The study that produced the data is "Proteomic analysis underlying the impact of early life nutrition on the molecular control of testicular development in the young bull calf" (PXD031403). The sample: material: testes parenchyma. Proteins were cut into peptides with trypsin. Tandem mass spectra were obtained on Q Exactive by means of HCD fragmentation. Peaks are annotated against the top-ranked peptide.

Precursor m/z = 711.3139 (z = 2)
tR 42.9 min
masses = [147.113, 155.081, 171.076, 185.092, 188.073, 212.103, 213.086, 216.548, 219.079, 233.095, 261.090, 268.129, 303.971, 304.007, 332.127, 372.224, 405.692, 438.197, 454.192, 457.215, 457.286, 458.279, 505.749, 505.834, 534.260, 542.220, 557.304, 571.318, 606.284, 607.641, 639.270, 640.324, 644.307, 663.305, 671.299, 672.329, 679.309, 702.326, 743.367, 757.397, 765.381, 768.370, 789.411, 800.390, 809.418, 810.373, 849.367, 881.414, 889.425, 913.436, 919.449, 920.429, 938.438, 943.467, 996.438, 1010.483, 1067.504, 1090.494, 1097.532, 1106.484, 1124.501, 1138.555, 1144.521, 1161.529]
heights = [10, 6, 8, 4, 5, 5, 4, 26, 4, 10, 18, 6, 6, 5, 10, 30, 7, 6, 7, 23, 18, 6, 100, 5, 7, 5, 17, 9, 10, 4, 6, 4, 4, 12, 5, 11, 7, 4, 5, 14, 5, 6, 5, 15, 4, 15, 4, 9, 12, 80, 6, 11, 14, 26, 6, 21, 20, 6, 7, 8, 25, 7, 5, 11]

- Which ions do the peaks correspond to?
  147.113 (y1 +K), 571.318 (y5), 757.397 (y6 +W), 943.467 (y8 +GE), 1090.494 (y9 +M[Oxidation]), 1161.529 (y10 +A), 261.090 (b2 +ME), 332.127 (b3 +A), 1097.532 (y10-CH4SO), 1144.521 (y10-NH3), 233.095 (a2), 679.309 (precursor-CH4SO²⁺)

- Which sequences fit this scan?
  MEAM[Oxidation]GEWNPNVK
Match probability: 99%
Other contenders: none close

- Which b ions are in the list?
  b2 and b3.